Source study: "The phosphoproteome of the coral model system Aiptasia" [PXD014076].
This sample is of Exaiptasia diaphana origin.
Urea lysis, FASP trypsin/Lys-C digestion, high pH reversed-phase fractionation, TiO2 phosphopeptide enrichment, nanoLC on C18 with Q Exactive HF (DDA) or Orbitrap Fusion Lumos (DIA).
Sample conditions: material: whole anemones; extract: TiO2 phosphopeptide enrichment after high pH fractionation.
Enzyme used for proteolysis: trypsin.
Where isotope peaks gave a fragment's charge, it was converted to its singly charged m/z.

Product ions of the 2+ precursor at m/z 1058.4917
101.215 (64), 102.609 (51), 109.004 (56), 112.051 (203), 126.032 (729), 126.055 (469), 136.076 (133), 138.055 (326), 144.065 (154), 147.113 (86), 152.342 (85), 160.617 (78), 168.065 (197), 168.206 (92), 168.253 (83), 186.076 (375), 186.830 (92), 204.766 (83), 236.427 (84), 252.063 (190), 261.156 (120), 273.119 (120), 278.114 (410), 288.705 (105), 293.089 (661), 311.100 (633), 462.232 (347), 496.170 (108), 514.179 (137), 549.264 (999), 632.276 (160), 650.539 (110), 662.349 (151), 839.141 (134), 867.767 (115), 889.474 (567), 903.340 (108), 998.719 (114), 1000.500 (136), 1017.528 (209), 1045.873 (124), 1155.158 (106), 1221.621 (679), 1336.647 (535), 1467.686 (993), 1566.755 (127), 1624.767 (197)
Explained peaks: 136.076 [Y immonium]; 147.113 [y1]; 261.156 [y2]; 273.119 [internal SQG]; 278.114 [b2]; 462.232 [y4]; 549.264 [y5]; 662.349 [y6]; 889.474 [y9]; 1000.500 [y10-NH3]; 1017.528 [y10]; 1221.621 [y12]; 1336.647 [y13]; 1467.686 [y14]; 1566.755 [y15]
ID: YNSQGVMDGFQGGLISSNNK (99%)
PTMs: none
Molecular formula: C89H138N26O32S
Precursor error: -0.1 ppm
Bonds covered: 12 of 19
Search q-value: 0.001
Protein: 5'-nucleotidase (A0A913XWT0)
Protein positions: 229-248